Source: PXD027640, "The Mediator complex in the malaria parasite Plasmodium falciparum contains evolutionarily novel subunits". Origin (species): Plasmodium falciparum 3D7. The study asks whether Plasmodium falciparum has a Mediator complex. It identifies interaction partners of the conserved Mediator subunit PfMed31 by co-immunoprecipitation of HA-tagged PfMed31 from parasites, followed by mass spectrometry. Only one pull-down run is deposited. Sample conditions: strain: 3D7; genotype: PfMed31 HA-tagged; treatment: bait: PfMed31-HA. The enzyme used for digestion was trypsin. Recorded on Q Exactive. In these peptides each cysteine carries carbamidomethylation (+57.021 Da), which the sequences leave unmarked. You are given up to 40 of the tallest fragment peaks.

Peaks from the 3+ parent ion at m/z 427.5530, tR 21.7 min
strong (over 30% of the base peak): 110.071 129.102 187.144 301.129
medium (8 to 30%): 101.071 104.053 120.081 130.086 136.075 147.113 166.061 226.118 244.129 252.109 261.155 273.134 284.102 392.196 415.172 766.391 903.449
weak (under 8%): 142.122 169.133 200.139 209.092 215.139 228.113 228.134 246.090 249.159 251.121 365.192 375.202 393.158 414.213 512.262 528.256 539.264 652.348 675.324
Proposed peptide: TLYHNLFMNK 99%
Mods: none; Calculated monoisotopic mass: 1279.6383 Da; Precursor mass error: -0.9 ppm; Matched intensity: 84%; Cleavages seen: 8 of 9; Protein: Nucleolar preribosomal GTPase, putative (PF3D7_0528800, Q8I3H9); Protein positions: 466-475; Protein's organism: Plasmodium falciparum; Observed mass: 1279.637 Da
Peak labels:
  104.05 imm. M
  110.07 imm. H
  120.08 imm. F
  129.10 y1-H2O
  130.09 y1-NH3
  136.08 imm. Y
  147.11 y1
  187.14 a2
  200.14 int(NL-CO)
  215.14 b2
  228.13 int(NL)
  244.13 y2-NH3
  246.09 int(MN)
  252.11 int(HN)
  261.16 y2
  273.13 int(YH-CO)
  301.13 int(YH)
  365.19 int(HNL)
  375.20 int(NLF)
  392.20 y3
  393.16 int(FMN)
  414.21 int(LYH)
  415.17 int(YHN)
  512.26 int(HNLF)
  528.26 int(LYHN)
  539.26 y4
  652.35 y5
  766.39 y6
  903.45 y7